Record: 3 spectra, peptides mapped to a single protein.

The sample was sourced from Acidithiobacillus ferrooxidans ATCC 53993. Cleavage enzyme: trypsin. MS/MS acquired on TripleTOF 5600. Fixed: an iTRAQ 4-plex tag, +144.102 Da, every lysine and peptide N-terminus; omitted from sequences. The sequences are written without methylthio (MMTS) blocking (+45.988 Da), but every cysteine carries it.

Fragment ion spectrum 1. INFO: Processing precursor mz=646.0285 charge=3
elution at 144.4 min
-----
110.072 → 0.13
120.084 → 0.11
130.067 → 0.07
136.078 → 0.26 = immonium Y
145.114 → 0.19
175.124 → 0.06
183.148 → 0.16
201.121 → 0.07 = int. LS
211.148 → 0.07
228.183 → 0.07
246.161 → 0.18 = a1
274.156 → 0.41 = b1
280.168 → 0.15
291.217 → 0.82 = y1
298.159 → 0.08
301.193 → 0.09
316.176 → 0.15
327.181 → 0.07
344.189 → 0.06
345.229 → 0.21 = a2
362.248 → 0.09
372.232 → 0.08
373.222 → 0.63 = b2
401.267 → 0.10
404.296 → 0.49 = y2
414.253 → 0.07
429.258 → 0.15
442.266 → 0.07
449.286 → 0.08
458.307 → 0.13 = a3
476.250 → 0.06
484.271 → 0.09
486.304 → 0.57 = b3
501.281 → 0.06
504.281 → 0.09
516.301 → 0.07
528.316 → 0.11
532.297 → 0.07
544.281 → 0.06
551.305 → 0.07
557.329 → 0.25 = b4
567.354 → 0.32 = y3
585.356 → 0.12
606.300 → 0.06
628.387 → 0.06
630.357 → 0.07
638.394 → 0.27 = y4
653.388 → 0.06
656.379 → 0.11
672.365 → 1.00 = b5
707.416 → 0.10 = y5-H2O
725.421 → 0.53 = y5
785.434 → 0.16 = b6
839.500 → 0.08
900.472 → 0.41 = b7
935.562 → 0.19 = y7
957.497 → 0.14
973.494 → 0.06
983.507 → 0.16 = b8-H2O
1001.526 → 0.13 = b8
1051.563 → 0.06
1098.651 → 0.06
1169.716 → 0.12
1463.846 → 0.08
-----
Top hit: EVIADLDTPLSAYLK
Certainty: confident, 99%

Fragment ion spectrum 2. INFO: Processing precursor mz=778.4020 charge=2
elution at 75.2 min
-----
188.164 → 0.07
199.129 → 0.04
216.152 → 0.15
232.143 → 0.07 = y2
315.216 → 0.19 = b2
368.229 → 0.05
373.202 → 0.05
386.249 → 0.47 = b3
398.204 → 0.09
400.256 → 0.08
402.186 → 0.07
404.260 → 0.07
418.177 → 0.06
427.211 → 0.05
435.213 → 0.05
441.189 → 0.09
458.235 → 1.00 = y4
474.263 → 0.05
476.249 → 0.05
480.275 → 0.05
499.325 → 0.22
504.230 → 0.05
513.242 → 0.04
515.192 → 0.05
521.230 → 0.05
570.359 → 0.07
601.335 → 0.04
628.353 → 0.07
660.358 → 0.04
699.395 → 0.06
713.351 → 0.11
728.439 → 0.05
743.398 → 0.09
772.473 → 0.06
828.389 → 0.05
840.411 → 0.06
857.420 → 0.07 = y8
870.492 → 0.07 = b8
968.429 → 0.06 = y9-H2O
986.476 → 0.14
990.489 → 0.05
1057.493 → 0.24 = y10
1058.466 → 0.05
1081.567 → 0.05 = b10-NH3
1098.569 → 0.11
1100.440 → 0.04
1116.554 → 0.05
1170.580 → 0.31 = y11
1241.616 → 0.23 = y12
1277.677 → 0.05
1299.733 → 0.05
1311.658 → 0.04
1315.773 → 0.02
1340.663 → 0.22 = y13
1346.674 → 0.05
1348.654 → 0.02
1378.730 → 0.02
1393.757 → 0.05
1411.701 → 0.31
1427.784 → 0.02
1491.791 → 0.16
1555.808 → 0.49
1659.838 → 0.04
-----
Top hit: AVALAENGLDPEGR
Certainty: confident, 99%

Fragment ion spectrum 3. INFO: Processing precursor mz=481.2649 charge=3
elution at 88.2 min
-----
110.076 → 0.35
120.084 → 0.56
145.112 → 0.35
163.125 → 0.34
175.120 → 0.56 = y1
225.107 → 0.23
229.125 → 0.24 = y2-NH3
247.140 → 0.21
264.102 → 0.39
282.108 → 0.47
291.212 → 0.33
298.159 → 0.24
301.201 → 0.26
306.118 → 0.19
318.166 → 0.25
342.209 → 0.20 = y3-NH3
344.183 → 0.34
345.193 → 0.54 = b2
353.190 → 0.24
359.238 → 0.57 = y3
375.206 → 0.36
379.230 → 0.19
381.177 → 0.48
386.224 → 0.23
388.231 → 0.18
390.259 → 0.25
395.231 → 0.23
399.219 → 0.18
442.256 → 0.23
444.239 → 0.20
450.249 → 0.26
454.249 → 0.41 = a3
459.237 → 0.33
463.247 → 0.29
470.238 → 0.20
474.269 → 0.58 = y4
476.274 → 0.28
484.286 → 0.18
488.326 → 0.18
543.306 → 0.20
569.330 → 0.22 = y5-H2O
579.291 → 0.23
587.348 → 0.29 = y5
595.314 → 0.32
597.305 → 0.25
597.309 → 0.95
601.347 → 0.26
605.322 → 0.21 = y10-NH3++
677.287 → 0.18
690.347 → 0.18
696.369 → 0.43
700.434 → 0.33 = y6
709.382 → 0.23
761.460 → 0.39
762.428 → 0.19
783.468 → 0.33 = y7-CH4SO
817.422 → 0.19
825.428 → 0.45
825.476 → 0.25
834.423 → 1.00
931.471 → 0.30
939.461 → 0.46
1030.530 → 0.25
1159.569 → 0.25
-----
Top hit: AEHLM[Oxidation]LIDLAR
Certainty: confident, 99%

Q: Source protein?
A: Anthranilate synthase component 1 (trpE, A0A2W1KCS2).

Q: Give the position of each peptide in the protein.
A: EVIADLDTPLSAYLK (23-37), AEHLMLIDLAR (336-346), AVALAENGLDPEGR (485-498).

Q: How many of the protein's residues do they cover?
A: 8% coverage, from 40 of 505 residues.